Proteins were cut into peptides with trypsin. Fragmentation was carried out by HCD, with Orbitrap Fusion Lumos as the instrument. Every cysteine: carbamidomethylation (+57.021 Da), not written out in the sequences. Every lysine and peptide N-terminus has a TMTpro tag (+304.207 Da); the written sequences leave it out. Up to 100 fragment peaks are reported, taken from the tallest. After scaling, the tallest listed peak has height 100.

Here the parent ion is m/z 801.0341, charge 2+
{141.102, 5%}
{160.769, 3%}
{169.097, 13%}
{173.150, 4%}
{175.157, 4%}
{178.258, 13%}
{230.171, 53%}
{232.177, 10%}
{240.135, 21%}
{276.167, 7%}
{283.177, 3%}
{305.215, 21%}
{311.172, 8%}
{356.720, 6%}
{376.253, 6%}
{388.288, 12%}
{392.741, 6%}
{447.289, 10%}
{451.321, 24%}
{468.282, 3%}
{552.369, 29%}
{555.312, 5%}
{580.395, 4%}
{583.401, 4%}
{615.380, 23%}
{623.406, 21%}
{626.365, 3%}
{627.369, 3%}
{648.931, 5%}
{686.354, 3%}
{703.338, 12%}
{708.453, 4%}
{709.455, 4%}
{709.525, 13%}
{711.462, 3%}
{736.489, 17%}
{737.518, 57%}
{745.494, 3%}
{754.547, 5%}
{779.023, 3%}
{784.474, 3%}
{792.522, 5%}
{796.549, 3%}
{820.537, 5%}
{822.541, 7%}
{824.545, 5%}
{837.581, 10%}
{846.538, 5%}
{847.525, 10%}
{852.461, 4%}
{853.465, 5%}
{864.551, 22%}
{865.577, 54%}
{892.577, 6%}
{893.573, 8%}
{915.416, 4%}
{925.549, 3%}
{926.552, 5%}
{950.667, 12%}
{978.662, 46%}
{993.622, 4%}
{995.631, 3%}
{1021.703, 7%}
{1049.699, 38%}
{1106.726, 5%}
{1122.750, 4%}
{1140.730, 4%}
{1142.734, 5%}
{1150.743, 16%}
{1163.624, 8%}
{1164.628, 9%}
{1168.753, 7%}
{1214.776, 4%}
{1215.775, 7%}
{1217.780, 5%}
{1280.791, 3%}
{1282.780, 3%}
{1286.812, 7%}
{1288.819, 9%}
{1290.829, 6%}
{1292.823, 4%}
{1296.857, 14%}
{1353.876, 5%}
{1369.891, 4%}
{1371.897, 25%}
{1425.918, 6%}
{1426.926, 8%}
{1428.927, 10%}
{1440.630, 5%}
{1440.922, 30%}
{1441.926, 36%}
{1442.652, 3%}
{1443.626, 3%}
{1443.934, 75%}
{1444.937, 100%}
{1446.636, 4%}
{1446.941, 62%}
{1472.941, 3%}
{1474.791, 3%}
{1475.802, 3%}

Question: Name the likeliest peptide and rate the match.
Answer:
#1 AAKVATK	high

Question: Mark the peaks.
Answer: {"451.321": "y1", "552.369": "y2", "623.406": "y3", "376.253": "b1", "447.289": "b2", "978.662": "b4", "1049.699": "b5", "1150.743": "b6", "950.667": "a4", "1021.703": "a5", "1122.750": "a6", "792.522": "precursor-NH3²⁺", "305.215": "intact tag"}

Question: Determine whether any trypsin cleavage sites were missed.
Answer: Number missed: 1, directly after K3.

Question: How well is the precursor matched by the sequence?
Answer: Referenced to the computed m/z of 801.0320, the error is +2.7 ppm.

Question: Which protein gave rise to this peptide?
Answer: PHD finger protein 3 (Phf3, B2RQG2), residues 934 to 940.